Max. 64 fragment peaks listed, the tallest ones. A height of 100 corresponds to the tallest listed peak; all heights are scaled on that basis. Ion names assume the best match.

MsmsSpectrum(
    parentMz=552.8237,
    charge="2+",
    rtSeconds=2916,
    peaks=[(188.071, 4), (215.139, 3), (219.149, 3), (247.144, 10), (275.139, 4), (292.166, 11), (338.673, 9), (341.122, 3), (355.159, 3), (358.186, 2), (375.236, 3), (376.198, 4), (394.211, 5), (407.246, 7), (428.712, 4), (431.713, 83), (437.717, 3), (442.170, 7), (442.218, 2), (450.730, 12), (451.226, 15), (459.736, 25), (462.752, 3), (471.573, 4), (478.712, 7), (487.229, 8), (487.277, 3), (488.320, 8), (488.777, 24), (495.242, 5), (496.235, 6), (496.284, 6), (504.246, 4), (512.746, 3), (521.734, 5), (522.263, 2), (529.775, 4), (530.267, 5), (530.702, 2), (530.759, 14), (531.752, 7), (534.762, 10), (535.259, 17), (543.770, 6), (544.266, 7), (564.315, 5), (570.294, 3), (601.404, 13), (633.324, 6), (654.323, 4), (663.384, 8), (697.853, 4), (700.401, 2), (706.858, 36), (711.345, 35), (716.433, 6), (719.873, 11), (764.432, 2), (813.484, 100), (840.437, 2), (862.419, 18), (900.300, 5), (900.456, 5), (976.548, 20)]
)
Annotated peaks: 275.139 (b(2)-NH3); 292.166 (b(2)); 375.236 (y(3)); 407.246 (y(7)^2); 487.277 (b(8)^2); 488.320 (y(4)); 488.777 (y(8)^2); 504.246 (b(4)); 601.404 (y(5)); 716.433 (y(6)); 813.484 (y(7)); 976.548 (y(8))
Proposed sequence: KYPDIISRI
Confidence in the match: 99%
Modified residues: none | Formula: C51H85N13O14 | Precursor mass error: -0.9 ppm | Explained intensity: 30% | Bonds covered: 7 of 8 | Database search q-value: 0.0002 | Protein: DNA ligase 1 (LIG1, P18858) | Protein positions: 597-605 | Organism: Homo sapiens | Neutral mass: 1103.633 Da | Order not fixed by the main ion series: S7-R8

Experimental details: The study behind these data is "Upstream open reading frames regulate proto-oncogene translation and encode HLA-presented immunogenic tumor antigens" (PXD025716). Organism(s): Homo sapiens. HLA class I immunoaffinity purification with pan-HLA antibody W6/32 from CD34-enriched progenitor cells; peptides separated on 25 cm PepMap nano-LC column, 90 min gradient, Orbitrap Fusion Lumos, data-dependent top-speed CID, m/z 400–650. Experimental condition: material: CD34-enriched hematopoietic progenitor cells from mobilized blood; clinical group: benign (no hematological malignancy); extract: HLA class I peptides (W6/32 immunoaffinity); method: nano-LC-MS/MS, Orbitrap Fusion Lumos, CID, positive. No protease was added before measurement. Ions fragmented via CID.